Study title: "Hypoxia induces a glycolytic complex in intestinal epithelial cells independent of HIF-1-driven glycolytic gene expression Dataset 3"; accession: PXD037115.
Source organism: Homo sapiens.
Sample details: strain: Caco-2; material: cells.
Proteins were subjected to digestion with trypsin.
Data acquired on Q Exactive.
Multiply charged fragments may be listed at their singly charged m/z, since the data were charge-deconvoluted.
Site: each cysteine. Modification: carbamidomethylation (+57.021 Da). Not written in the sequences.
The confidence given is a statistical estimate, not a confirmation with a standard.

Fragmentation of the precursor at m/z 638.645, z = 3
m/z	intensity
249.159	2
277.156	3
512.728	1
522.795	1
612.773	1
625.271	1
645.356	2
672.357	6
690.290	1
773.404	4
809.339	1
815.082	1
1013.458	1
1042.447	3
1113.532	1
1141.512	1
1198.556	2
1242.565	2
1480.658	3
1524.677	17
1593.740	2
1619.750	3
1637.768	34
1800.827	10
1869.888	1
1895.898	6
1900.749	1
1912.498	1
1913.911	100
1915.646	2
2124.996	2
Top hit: LYIGNLNESVTPADLEK with a calcium ion in place of two protons (+37.947 Da); the site is not settled
ID confidence: 40%
Lower-ranked matches: none in contention
Labelled peaks:
a2: 249.16
b2: 277.16
y6: 672.36
y7: 773.40
b9: 1042.45
b10: 1141.51
b11: 1242.57
y14: 1524.68
y15-H2O: 1619.75
y15: 1637.77
y16: 1800.83
parent: 1913.91